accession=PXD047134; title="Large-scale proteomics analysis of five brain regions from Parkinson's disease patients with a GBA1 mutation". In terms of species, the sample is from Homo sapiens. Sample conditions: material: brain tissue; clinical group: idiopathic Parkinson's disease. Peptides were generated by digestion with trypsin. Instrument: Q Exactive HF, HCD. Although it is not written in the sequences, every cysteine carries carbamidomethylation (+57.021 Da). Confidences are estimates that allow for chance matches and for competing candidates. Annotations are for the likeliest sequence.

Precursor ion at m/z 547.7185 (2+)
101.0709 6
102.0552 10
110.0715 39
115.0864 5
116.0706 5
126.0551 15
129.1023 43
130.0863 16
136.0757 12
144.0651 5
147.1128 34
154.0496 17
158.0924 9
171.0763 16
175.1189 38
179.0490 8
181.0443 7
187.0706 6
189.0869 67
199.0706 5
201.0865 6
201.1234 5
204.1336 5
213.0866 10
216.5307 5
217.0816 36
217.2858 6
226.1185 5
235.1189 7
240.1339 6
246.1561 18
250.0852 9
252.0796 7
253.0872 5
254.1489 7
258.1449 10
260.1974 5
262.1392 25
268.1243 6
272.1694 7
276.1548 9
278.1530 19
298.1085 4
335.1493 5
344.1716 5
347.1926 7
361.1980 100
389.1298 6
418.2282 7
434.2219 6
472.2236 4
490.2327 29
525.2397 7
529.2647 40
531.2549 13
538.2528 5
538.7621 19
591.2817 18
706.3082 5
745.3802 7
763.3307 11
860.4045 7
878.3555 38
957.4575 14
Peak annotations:
| m/z | ion |
|---|---|
| 147.1128 | y1 |
| 278.1530 | y2 |
| 490.2327 | y4 |
| 591.2817 | y5 |
| 706.3082 | y6 |
| 763.3307 | y7 |
| 878.3555 | y8 |
| 217.0816 | b2 |
| 389.1298 | b4 |
| 129.1023 | y1-H2O |
| 130.0863 | y1-NH3 |
| 472.2236 | y4-H2O |
| 199.0706 | b2-H2O |
| 189.0869 | a2 |
| 102.0552 | imm(E) |
Ranked matches:
1. SEDGDTPDMK: very strong
PTMs: none; Chemical formula: C42H67N11O21S; Calculated mass: 1093.4234 Da; Precursor mass error: -0.8 ppm; Intensity explained: 36%; Cleavages seen: 7 of 9; Protein: Ryanodine receptor 2 (RYR2, Q92736); Position in protein: 4796-4805